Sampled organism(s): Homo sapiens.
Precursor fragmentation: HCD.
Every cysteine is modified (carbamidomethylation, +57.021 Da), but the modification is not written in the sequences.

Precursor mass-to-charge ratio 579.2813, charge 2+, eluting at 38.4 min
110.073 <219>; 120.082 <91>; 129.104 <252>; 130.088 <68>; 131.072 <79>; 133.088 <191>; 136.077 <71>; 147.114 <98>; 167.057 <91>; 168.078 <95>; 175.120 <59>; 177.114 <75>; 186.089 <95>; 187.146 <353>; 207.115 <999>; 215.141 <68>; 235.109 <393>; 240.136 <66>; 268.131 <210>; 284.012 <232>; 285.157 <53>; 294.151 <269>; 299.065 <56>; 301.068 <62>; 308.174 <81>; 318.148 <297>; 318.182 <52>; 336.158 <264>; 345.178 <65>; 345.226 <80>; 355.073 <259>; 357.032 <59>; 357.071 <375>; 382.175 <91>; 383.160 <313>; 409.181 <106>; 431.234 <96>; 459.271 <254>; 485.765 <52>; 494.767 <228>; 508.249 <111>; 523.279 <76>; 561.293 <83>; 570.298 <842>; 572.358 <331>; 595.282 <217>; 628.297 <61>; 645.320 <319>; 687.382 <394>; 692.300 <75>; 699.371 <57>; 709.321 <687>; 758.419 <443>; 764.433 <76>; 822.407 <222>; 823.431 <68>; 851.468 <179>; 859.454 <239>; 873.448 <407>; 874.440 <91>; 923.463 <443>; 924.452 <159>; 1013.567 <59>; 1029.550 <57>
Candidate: SFTINSVDM[Oxidation]K [high, 99%]
Molecular formula: C49H80N12O18S | Calculated mass: 1156.5434 Da | Bond coverage: 8 of 9 | Source protein: Platelet endothelial cell adhesion molecule (PECAM1, P16284) | Residues: 31-40 | Observed mass: 1156.548 Da
Peak assignments:
* 120.082 = imm. F
* 129.104 = y1-H2O
* 130.088 = y1-NH3
* 147.114 = y1
* 207.115 = a2
* 235.109 = b2
* 294.151 = y2
* 318.148 = b3-H2O
* 336.158 = b3
* 345.178 = y3-CH4SO
* 409.181 = y3
* 431.234 = b4-H2O
* 508.249 = y4
* 595.282 = y5
* 692.300 = y6-NH3
* 709.321 = y6
* 822.407 = y7
* 859.454 = y8-CH4SO
* 923.463 = y8